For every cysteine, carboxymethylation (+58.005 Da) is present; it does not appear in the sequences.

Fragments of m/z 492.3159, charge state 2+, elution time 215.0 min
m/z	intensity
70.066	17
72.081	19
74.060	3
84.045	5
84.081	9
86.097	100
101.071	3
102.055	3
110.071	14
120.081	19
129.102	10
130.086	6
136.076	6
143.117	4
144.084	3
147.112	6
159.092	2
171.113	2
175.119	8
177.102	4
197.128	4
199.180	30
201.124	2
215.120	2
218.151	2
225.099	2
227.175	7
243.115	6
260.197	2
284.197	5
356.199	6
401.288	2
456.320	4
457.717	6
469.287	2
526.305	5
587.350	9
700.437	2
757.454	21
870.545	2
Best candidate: LLGLGELLR (confidence 99%)
PTMs: none
Calculated monoisotopic mass: 982.6175 Da
Error: -0.3 ppm
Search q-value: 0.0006
Source protein: Neuroblastoma-amplified sequence (NBAS, U3FE21)
Protein positions: 1262-1270
Taxon: Callithrix jacchus
Residues whose order the peaks leave open: G5-E6
Assignments: 175.119: y(1), 401.288: y(3), 587.350: y(5), 700.437: y(6), 757.454: y(7), 870.545: y(8), 227.175: b(2), 284.197: b(3), 199.180: a(2), 143.117: int. LG-CO, 171.113: int. LG, 84.045: imm E-H2O, 86.097: imm L/I, 102.055: imm E

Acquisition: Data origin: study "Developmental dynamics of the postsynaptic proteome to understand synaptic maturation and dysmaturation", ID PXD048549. Species in the dataset: Callithrix jacchus and Mus musculus. Sample conditions: health: normal; time: adult; extract: postsynaptic density fraction. Digest: trypsin. MS instrument: Q Exactive HF-X | fragmentation: HCD.